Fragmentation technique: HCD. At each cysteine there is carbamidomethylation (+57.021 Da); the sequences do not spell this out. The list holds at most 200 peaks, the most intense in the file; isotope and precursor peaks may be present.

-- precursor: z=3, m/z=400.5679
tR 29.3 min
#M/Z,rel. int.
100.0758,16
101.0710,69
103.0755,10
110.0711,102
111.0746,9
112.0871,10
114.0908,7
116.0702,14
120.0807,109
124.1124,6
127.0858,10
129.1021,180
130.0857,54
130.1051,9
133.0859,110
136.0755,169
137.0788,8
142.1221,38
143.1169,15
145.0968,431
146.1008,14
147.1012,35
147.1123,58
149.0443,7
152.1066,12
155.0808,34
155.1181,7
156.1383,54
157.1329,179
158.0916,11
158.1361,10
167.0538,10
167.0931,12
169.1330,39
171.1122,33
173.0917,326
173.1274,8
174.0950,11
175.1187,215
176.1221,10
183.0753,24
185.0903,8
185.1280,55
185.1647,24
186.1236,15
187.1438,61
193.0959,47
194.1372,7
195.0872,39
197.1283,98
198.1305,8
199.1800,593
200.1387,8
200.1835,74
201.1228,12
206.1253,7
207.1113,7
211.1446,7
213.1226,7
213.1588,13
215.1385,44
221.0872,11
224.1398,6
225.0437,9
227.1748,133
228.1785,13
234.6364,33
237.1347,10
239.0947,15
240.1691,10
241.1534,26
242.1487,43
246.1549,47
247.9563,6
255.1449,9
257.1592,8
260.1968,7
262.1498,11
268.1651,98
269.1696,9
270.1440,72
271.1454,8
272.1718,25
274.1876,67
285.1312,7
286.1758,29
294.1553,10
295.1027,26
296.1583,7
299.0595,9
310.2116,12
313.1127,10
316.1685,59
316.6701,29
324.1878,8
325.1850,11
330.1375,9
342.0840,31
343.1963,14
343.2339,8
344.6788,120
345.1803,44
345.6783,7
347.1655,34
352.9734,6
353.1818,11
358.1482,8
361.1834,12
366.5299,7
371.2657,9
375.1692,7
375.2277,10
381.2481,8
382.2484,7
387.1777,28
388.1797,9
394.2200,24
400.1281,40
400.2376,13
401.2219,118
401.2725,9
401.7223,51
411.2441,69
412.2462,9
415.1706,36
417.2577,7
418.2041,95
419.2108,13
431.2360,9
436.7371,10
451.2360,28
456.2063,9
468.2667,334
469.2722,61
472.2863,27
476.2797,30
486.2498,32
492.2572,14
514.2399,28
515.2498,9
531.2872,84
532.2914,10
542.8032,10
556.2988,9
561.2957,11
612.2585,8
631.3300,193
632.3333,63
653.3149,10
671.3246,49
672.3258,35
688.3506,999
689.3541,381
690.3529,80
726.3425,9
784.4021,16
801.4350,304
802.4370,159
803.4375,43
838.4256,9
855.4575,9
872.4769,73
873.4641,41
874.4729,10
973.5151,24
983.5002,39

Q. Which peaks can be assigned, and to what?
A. 110.0711 imm(H), 111.0746 imm(H) isotope, 112.0871 imm(R-NH3), 136.0755 imm(Y), 137.0788 imm(Y) isotope, 143.1169 int. IG-CO, 145.0968 int. TA-CO, 146.1008 int. TA-CO isotope, 155.0808 int. TA-H2O, 157.1329 int. AI-CO, 158.0916 y1-NH3, 158.1361 int. AI-CO isotope, 167.0931 int. GH-CO, 171.1122 int. IG, 173.0917 int. TA, 174.0950 int. TA isotope, 175.1187 y1, 176.1221 y1 isotope, 185.1280 int. AI, 187.1438 int. LT-CO, 195.0872 int. GH, 197.1283 int. LT-H2O, 198.1305 int. LT-H2O isotope, 199.1800 a2, 200.1835 a2 isotope, 206.1253 y3++, 215.1385 int. LT, 227.1748 b2, 228.1785 b2 isotope, 234.6364 y4++, 237.1347 int. HV, 242.1487 int. AIG, 257.1592 y2-NH3, 268.1651 int. LTA-H2O, 269.1696 int. LTA-H2O isotope, 274.1876 y2, 286.1758 int. LTA, 294.1553 int. GHV, 310.2116 b3-H2O, 316.1685 y5++, 316.6701 y5++ isotope, 343.1963 int. TAIG, 344.6788 y6++, 345.1803 y6++ isotope, 345.6783 y6++ 2nd isotope, 358.1482 int. YGH, 381.2481 b4-H2O, 394.2200 y3-NH3, 411.2441 y3, 412.2462 y3 isotope, 415.1706 int. GYGH, 436.7371 y8++, 451.2360 y4-NH3, 468.2667 y4, 469.2722 y4 isotope, 631.3300 y5, 632.3333 y5 isotope, 671.3246 y6-NH3, 672.3258 y6-NH3 isotope, 688.3506 y6, 689.3541 y6 isotope, 690.3529 y6 2nd isotope, 784.4021 y7-NH3, 801.4350 y7, 802.4370 y7 isotope, 803.4375 y7 2nd isotope, 872.4769 y8, 973.5151 y9

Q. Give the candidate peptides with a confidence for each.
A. LLTAIGYGHVR - 99%

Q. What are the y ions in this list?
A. y1, y2, y3, y4, y5, y6, y7, y8 and y9.